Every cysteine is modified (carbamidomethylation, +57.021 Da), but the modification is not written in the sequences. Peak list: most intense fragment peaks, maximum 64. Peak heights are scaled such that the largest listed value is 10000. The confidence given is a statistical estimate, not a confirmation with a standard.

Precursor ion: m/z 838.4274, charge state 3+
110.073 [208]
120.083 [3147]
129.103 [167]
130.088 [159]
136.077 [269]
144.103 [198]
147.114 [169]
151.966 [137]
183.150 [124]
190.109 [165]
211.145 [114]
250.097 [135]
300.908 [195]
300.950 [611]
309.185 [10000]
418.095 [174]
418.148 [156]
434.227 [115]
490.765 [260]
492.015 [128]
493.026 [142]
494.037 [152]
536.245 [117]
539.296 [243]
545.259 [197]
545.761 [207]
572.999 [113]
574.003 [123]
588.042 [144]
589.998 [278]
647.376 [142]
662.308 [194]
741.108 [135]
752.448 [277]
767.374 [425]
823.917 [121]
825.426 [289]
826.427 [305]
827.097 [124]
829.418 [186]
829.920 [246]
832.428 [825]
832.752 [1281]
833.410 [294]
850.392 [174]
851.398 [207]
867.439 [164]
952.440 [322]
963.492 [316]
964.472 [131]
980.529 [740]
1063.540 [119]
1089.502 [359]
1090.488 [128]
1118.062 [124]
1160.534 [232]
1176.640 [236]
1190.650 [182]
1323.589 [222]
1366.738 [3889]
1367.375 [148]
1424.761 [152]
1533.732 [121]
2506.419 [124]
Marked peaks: {"147.114": "y(1)", "851.398": "y(7)", "952.440": "y(8)", "1089.502": "y(9)", "545.259": "y(9)++", "1160.534": "y(10)", "1323.589": "y(11)", "662.308": "y(11)++", "1533.732": "y(13)", "767.374": "y(13)++", "823.917": "y(14)++", "867.439": "b(8)", "434.227": "b(8)++", "980.529": "b(9)", "490.765": "b(9)++", "539.296": "b(10)++", "1190.650": "b(11)", "1424.761": "b(13)", "129.103": "y(1)-H2O", "130.088": "y(1)-NH3", "536.245": "y(9)-H2O++", "850.392": "b(8)-NH3", "963.492": "b(9)-NH3", "832.428": "precursor-H2O+++", "832.752": "precursor-NH3+++", "110.073": "H immonium", "120.083": "F immonium", "136.077": "Y immonium", "545.761": "y(9)++ isotope"}
Match: QGEDRAPILPIYAHTENEQGFK
Confidence in the match: good, 90%
Not ruled out: n/a
Modifications: none
Formula: C111H169N31O36
Share of listed intensity explained: 36%
Bonds covered: 9 of 21
From protein: MBL fold metallo-hydrolase (CKN69_08195, A0A2R7ZZD3)
Position in protein: 82-103
Taxon: Carnobacterium divergens
Observed mass: 2512.260 Da

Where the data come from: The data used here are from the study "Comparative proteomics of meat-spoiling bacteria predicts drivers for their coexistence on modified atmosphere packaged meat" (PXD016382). Recorded for this sample: material: bacterial cells; medium: meat simulation medium; time: exponential growth phase. The protease here was trypsin. Fragmentation: HCD; instrument: Q Exactive HF-X.